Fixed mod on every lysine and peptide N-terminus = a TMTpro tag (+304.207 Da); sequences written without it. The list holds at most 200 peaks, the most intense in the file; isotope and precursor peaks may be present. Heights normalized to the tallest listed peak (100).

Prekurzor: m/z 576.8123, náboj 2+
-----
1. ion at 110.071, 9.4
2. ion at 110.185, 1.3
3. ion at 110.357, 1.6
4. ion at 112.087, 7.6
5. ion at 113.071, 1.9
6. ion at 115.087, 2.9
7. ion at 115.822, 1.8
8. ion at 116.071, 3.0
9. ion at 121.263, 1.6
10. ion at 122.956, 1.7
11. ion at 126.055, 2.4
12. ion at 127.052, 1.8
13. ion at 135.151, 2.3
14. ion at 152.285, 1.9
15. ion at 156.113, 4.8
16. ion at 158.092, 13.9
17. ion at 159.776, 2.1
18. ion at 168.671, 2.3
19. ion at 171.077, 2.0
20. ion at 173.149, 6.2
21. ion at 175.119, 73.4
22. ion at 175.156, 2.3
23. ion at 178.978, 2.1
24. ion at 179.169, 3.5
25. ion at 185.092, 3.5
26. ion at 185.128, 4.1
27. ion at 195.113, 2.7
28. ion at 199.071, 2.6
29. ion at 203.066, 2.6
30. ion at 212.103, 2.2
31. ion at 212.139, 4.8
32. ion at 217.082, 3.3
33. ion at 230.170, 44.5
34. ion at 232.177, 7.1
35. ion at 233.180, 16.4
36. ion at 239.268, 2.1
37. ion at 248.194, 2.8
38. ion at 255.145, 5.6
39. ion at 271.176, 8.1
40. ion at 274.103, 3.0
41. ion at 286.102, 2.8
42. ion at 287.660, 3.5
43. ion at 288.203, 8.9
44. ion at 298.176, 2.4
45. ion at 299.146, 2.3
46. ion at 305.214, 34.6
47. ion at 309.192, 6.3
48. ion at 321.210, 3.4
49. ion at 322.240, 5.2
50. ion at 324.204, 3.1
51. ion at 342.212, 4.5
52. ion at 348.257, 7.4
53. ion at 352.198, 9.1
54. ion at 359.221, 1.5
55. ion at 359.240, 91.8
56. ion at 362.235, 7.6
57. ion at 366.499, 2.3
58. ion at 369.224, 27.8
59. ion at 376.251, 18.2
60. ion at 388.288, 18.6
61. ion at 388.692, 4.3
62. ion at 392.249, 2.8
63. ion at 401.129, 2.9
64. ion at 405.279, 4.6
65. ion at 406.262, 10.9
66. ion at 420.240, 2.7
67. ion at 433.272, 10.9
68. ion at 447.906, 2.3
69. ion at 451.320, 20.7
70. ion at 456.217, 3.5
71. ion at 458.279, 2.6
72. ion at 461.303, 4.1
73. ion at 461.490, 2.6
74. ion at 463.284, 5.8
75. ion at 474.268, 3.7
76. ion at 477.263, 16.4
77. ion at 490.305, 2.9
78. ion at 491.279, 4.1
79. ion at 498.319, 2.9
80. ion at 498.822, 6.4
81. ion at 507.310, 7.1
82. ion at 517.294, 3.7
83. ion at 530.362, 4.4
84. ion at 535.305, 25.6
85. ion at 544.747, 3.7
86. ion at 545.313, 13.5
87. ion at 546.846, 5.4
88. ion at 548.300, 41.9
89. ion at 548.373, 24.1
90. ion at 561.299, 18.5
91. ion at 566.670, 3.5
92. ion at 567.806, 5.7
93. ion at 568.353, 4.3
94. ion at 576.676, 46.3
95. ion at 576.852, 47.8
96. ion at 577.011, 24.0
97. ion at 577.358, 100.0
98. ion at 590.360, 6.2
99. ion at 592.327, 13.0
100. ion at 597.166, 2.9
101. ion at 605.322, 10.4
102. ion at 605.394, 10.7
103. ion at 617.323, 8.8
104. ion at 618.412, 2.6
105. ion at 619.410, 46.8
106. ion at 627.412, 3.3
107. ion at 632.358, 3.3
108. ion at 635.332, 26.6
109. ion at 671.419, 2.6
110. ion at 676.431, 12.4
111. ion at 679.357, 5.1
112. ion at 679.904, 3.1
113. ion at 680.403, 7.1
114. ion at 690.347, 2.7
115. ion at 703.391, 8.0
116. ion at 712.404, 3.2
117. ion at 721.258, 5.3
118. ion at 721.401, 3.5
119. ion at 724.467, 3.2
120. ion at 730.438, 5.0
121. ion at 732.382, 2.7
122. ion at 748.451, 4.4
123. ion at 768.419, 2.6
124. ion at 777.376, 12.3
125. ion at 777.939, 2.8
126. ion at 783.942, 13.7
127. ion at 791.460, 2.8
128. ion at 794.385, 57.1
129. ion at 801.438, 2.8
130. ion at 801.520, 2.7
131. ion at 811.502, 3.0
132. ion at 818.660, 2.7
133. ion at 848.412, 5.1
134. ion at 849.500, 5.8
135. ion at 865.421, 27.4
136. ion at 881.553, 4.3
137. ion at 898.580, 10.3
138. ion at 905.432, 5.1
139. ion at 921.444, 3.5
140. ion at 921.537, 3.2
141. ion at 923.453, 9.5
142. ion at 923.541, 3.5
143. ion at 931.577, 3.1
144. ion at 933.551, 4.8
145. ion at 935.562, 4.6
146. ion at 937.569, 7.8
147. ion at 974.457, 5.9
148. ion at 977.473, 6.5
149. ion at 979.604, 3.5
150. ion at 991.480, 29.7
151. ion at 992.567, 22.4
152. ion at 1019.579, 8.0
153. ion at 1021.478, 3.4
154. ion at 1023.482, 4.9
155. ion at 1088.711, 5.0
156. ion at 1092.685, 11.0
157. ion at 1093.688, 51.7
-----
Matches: {"ASESDALR": "99%"}
Modified residues: only the fixed ones; Molecular formula: C41[13C]7H82N12[15N]2O18; Intensity explained: 27%; Bond coverage: 7 of 7; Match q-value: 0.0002; Protein: Eukaryotic translation initiation factor 4 gamma 3 (Eif4g3, Q80XI3); Protein's organism: Mus musculus; Order not shown by the fragments: none
Peak assignments: 112.09: imm. R-NH3, 135.15: reporter ion, 158.09: y1-NH3, 175.12: y1, 271.18: y2-NH3, 274.10: int. SDA, 288.20: y2, 305.21: intact tag, 342.21: y3-NH3, 348.26: a1, 359.24: y3, 376.25: b1, 463.28: b2, 474.27: y4, 561.30: y5, 567.81: p-H2O^2, 592.33: b3, 679.36: b4, 690.35: y6, 777.38: y7, 794.39: b5, 865.42: b6

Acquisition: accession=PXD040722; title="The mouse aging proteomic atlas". The sample analysed here came from Mus musculus. Sample conditions: strain: C57BL/6J; genotype: wild type; mixed in run: ages 6, 15, 24 and 30 months. Protein cleavage by trypsin. Acquired on Orbitrap Fusion Lumos.